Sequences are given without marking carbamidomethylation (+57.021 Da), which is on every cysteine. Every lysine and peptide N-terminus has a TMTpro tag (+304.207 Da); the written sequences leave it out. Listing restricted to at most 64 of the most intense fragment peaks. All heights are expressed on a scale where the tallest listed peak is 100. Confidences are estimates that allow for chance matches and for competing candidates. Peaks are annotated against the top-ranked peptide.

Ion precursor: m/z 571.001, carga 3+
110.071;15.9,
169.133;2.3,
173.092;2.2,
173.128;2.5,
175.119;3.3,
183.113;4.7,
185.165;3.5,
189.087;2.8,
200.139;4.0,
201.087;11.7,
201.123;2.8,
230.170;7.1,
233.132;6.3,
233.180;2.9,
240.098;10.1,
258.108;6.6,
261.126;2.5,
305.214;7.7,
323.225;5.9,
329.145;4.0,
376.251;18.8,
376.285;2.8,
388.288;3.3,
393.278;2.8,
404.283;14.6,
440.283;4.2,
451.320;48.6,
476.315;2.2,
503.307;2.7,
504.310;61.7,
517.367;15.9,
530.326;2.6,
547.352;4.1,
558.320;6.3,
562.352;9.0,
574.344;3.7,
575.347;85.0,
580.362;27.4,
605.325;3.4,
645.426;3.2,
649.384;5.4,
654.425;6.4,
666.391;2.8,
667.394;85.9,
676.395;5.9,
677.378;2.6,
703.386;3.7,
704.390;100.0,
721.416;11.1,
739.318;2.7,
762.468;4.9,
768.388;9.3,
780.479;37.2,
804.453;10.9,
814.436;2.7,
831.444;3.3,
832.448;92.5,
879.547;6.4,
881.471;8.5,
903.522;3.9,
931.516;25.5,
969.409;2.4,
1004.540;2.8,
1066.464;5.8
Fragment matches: y1 +K = 451.320, y2 +E = 580.362, y3 +S = 667.394, y4 +L = 780.479, y5 +V = 879.547, b1 +A = 376.251, b2 +Q = 504.310, b3 +A = 575.347, b4 +E = 704.390, b5 +Q = 832.448, b6 +V = 931.516, y2-H2O = 562.352, y3-H2O = 649.384, y4-H2O = 762.468, b3-NH3 = 558.320, b5-H2O = 814.436, a2 = 476.315, a3 = 547.352, a4 = 676.395, a5 = 804.453, a6 = 903.522, internal AE-CO = 173.092, internal LS-CO = 173.128, internal LS-H2O = 183.113, internal AE = 201.087, internal LS = 201.123, internal EQ-H2O = 240.098, internal EQ = 258.108, internal QAE = 329.145, intact tag = 305.214
First choice: AQAEQVLSEK (0.99)
PTMs: only the fixed ones
Formula: C62[13C]14H129N15[15N]4O24
Share of listed intensity explained: 80%
Backbone bonds with an ion: 9 of 9
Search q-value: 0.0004
Protein's organism: Rattus norvegicus
Observed mass: 1709.981 Da

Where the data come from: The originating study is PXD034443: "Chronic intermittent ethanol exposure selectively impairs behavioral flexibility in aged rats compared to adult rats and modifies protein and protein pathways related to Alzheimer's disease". The sample is from Rattus norvegicus. Recorded for this sample: material: hippocampus; time: young adult (8 weeks old at start); tmt mix: ethanol gavage and water gavage rats; fraction: 20. Proteolysis: trypsin. Instrument for these spectra: Q Exactive HF.